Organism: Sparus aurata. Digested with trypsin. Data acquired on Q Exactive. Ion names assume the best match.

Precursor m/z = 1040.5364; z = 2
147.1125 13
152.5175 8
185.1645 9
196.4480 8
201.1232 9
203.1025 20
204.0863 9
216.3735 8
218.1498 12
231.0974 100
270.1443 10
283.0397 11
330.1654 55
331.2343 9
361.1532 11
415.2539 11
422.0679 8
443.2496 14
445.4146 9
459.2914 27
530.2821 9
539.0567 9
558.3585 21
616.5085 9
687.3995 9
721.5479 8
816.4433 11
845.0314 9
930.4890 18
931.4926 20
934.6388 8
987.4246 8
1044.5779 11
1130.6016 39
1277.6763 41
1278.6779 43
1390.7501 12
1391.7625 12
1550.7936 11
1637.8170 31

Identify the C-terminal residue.
Lysine, K.

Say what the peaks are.
147.1125 = y1; 218.1498 = y2; 331.2343 = y3; 459.2914 = y5; 558.3585 = y6; 687.3995 = y7; 816.4433 = y8; 930.4890 = y9; 1130.6016 = y11; 1277.6763 = y12; 1390.7501 = y13; 1550.7936 = y14; 1637.8170 = y15; 231.0974 = b2; 330.1654 = b3; 443.2496 = b4; 530.2821 = b5; 201.1232 = y2-NH3; 203.1025 = a2; 415.2539 = a4; 361.1532 = internal ISC[Carbamidomethyl]; 931.4926 = y9 isotope; 1278.6779 = y12 isotope; 1391.7625 = y13 isotope

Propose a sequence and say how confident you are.
  TEVISC[Carbamidomethyl]IFSLNEEVGALAK (very high)

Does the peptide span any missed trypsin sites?
No site was missed.

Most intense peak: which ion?
Assignment for m/z 231.0974: b2, i.e. the first 2 residues (TE), charge 1+.

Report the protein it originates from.
Phenylalanine-4-hydroxylase (PAH, A0A671WTF0), residues 41 to 59.